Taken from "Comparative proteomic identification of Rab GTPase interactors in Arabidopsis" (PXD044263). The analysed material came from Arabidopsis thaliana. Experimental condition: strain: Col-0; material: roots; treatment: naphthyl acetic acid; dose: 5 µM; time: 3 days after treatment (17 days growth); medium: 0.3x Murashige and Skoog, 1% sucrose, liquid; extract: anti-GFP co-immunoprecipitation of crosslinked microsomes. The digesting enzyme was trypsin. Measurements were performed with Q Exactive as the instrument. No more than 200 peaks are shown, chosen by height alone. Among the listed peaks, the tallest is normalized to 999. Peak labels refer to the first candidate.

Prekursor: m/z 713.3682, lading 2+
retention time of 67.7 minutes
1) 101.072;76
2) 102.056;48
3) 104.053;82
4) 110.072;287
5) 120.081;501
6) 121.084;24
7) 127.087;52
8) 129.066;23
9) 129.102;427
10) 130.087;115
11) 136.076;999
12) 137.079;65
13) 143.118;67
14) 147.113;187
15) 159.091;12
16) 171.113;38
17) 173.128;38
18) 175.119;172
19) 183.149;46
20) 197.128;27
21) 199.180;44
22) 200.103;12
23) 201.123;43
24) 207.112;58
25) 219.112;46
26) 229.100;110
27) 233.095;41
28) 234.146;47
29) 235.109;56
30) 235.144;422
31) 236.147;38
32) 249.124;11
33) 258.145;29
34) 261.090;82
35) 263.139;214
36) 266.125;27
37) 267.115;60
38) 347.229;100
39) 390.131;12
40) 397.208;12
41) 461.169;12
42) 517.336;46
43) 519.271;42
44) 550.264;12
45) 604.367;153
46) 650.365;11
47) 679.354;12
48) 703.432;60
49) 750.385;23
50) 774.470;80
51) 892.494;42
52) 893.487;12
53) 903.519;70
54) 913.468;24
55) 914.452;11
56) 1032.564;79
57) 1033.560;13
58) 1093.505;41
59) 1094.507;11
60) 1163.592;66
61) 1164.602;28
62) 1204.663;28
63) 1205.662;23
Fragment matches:
102.06	immonium E
104.05	immonium M
129.10	y1-H2O
130.09	y1-NH3
136.08	immonium Y
137.08	immonium Y 13C
143.12	int AV-CO
147.11	y1
171.11	int AV
173.13	int LS-CO
201.12	int LS
233.10	int ME-CO
235.14	a2
236.15	a2 13C
258.15	int AVS
261.09	int ME
263.14	b2
347.23	y3
390.13	int MEE
461.17	int MEEA
517.34	y5
604.37	y6
703.43	y7
774.47	y8
903.52	y9
1032.56	y10
1033.56	y10 13C
1163.59	y11
1164.60	y11 13C
Putative IDs:
  VYMEEAVSGLSLK 99%
Molecular formula: C63H104N14O21S | Calculated monoisotopic mass: 1424.7221 Da | Explained intensity: 65% | Bonds covered: 9 of 12 | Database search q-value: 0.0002 | Observed mass: 1424.722 Da | Residues whose order the peaks leave open: V1-Y2, G9-L10, S11-L12